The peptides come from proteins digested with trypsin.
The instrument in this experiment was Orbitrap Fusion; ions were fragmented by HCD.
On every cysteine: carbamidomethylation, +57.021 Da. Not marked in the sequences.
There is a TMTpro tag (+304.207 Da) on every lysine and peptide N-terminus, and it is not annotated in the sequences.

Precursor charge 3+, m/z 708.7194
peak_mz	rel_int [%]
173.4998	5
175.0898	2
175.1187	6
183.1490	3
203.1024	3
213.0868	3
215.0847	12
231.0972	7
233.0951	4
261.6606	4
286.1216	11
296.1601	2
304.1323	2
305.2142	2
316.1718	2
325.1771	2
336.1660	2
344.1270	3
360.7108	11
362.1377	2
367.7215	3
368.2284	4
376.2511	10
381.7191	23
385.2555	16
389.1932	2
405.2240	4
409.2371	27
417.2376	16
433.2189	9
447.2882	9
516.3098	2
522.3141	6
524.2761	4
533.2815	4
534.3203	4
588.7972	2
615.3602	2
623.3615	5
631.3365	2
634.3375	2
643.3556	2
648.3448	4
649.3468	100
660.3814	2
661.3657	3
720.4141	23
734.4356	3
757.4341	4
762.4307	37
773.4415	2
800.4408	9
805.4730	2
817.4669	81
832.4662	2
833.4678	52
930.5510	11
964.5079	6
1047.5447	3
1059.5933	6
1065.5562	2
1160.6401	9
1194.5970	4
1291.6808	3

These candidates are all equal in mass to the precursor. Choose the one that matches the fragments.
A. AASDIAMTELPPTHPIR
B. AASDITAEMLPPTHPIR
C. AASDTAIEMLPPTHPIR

(A)

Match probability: 99%
Annotation:
ion	m/z
y1	175.1187
internal-TE-CO	203.1024
internal-TE-H2O	213.0868
internal-MT-H2O	215.0847
internal-TE	231.0972
internal-MT	233.0951
y4++	261.6606
internal-AMT-H2O	286.1216
internal-PPT	296.1601
internal-AMT	304.1323
cleaved tag	305.2142
internal-PTH	336.1660
internal-MTE-H2O	344.1270
y6++	360.7108
internal-MTE	362.1377
y3-NH3	368.2284
b1	376.2511
y3	385.2555
y7++	409.2371
internal-PPTH	433.2189
b2	447.2882
b3-H2O	516.3098
y4	522.3141
b3	534.3203
y5	623.3615
b4-H2O	631.3365
internal-PPTHPI	643.3556
b4	649.3468
y6	720.4141
a5	734.4356
b5	762.4307
y7-NH3	800.4408
a6	805.4730
y7	817.4669
b6	833.4678
y8	930.5510
b7	964.5079
b8-H2O	1047.5447
y9	1059.5933
b8	1065.5562
y10	1160.6401
b9	1194.5970
y11	1291.6808